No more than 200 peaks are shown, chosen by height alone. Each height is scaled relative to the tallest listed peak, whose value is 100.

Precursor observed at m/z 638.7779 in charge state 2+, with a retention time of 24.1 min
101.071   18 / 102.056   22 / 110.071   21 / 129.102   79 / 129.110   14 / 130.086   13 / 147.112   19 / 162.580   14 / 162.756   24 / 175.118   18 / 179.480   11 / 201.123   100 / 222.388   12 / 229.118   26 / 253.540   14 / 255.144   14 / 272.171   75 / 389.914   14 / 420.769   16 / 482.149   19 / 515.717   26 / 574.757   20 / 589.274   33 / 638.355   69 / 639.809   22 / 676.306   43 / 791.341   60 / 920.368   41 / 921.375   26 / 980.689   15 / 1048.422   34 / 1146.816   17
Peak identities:
175.118  y1
272.171  y2
589.274  y5
676.306  y6
791.341  y7
920.368  y8
1048.422  y9
229.118  b2
255.144  y2-NH3
515.717  y9-H2O++
201.123  a2
101.071  immonium Q
102.056  immonium E
921.375  y8 isotope
Rank 1: DIQEDSGMEPR
Estimated confidence: 0.99
Modifications: none | Molecular formula: C50H81N15O22S | Mass error: +0.9 ppm | Intensity explained: 57% | Taxon: Homo sapiens | Measured neutral mass: 1275.541 Da | Order not shown by the fragments: D1-I2, G7-E9

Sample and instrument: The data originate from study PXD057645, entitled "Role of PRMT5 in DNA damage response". The biological source of the sample is Homo sapiens. Experimental condition: treatment: untreated. Proteolysis: trypsin. Peptides were fragmented with HCD and the spectra were recorded on Orbitrap Exploris 240.